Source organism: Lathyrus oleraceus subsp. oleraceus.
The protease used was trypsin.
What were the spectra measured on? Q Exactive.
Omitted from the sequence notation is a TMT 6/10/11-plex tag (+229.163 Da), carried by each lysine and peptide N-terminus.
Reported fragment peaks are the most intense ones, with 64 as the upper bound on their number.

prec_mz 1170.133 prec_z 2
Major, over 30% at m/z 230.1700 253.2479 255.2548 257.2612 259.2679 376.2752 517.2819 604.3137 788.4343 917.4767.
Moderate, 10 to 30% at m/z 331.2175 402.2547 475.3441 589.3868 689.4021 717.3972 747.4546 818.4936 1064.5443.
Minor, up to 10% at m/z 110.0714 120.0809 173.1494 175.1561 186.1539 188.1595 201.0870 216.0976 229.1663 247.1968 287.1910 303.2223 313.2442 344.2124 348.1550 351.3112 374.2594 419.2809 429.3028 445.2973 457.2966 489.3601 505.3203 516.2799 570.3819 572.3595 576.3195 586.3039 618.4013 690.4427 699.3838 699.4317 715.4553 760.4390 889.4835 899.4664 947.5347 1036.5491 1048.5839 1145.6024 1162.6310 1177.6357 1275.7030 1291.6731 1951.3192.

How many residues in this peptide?
18 residues.

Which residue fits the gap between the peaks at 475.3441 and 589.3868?
The gap amounts to 114.0427; the matching residue is asparagine (N) at residue mass 114.0429.

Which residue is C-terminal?
K, lysine.

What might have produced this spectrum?
TADSLAEFINTEAGTNVK
Assignment confidence: very high

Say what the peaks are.
517.2819	b3+
230.1700	intact tag
917.4767	b7+
604.3137	b4+
376.2752	y1+
788.4343	b6+
717.3972	b5+
1064.5443	b8+
331.2175	b1+
747.4546	y5+
689.4021	a5+
475.3441	y2+
402.2547	b2+
589.3868	y3+
818.4936	y6+
1177.6357	b9+
1162.6310	y9+
889.4835	a7+
120.0809	imm. F
303.2223	a1+
947.5347	y7+
1291.6731	b10+
576.3195	a4+
374.2594	a2+
216.0976	int(NT)
1036.5491	a8+
1048.5839	y8+
586.3039	b4-H2O+
699.3838	b5-H2O+
760.4390	a6+
899.4664	b7-H2O+
1275.7030	y10+
201.0870	int(AE)
572.3595	y3-NH3+
348.1550	int(AEF)
1145.6024	y9-NH3+

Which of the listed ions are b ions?
b1, b2, b3, b4, b5, b6, b7, b8, b9 and b10.

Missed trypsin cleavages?
No.